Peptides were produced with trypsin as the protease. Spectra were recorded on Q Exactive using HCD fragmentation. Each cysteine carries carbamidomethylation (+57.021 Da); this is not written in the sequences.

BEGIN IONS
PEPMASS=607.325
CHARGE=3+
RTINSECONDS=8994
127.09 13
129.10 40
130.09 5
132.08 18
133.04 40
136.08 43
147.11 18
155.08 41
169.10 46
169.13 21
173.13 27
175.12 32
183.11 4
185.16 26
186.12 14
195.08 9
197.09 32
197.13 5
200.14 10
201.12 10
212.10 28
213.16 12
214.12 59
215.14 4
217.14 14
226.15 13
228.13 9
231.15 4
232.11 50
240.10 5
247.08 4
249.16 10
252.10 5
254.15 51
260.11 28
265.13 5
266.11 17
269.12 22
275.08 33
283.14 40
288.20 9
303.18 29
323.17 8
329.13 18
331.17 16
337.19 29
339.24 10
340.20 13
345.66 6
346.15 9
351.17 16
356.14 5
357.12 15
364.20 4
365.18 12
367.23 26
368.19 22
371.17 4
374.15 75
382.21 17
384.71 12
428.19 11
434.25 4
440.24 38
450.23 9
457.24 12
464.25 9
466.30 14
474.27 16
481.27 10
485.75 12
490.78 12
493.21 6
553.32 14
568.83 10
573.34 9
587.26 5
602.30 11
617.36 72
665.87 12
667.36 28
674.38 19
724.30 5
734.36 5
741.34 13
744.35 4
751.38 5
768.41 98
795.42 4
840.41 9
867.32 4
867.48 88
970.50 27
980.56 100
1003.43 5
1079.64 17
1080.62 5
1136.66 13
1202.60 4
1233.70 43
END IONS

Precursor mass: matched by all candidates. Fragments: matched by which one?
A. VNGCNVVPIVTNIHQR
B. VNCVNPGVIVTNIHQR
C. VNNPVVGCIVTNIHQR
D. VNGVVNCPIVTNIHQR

B: VNCVNPGVIVTNIHQR.

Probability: 99%
What each peak is:
m/z 175.12: y1
m/z 303.18: y2
m/z 440.24: y3
m/z 553.32: y4
m/z 667.36: y5
m/z 768.41: y6
m/z 384.71: y6++
m/z 867.48: y7
m/z 434.25: y7++
m/z 980.56: y8
m/z 490.78: y8++
m/z 1079.64: y9
m/z 1136.66: y10
m/z 568.83: y10++
m/z 1233.70: y11
m/z 617.36: y11++
m/z 674.38: y12++
m/z 214.12: b2
m/z 374.15: b3
m/z 587.26: b5
m/z 741.34: b7
m/z 840.41: b8
m/z 751.38: y6-NH3
m/z 665.87: y12-NH3++
m/z 795.42: y14-NH3++
m/z 197.09: b2-NH3
m/z 356.14: b3-H2O
m/z 357.12: b3-NH3
m/z 724.30: b7-NH3
m/z 186.12: a2
m/z 346.15: a3
m/z 127.09: PG-CO internal
m/z 155.08: PG internal
m/z 173.13: VT-CO internal
m/z 183.11: VT-H2O internal
m/z 185.16: VI-CO internal
m/z 200.14: NI-CO internal
m/z 201.12: VT internal
m/z 212.10: NP internal
m/z 213.16: VI internal
m/z 228.13: NI internal
m/z 232.11: CV-CO internal
m/z 247.08: NC-CO internal
m/z 254.15: PGV internal
m/z 260.11: CV internal
m/z 269.12: NPG internal
m/z 275.08: NC internal
m/z 367.23: PGVI internal
m/z 368.19: VNPG internal
m/z 466.30: PGVIV internal
m/z 133.04: Imm-C(cam)